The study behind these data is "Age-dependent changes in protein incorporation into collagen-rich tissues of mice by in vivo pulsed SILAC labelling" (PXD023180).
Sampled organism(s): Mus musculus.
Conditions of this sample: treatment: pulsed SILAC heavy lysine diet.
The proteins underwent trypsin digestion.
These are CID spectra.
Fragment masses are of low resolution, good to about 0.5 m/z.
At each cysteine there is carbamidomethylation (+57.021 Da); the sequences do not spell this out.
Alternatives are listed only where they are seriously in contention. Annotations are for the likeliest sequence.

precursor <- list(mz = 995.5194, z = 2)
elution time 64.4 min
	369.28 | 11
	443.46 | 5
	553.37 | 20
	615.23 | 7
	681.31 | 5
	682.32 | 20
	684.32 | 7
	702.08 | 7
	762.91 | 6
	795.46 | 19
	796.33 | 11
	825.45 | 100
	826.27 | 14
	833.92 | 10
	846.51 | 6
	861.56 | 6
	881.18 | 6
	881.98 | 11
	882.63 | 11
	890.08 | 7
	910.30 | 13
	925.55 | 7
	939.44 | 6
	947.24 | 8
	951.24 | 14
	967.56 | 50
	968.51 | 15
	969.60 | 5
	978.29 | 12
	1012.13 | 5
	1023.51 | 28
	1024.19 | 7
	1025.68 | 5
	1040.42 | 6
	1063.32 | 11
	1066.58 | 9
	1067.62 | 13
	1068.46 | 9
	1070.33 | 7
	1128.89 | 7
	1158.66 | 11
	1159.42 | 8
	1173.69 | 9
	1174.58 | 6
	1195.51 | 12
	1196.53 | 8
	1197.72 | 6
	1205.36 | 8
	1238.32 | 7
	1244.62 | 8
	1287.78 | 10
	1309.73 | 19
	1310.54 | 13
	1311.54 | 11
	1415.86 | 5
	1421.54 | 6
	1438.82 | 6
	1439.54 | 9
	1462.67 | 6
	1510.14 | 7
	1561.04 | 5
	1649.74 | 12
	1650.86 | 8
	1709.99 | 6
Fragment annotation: 369.28 (y3) | 553.37 (y5) | 682.32 (y6) | 795.46 (y7) | 910.30 (y8) | 967.56 (y9) | 1066.58 (y10) | 1309.73 (y12) | 1438.82 (y13) | 681.31 (b6) | 1023.51 (b9) | 1195.51 (b11) | 1421.54 (y13-NH3) | 968.51 (y9 isotope) | 1196.53 (b11 isotope) | 1310.54 (y12 isotope)
Sequence: VELPLEDQVGDLEALSEK(+6.02) - 99%
Calculated mass: 1989.0249 Da; Mass error: -0.4 ppm; Share of listed intensity explained: 35%; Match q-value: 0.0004; From protein: A-kinase anchor protein 12 (Akap12, Q9WTQ5); Species: Mus musculus; Observed mass: 1989.024 Da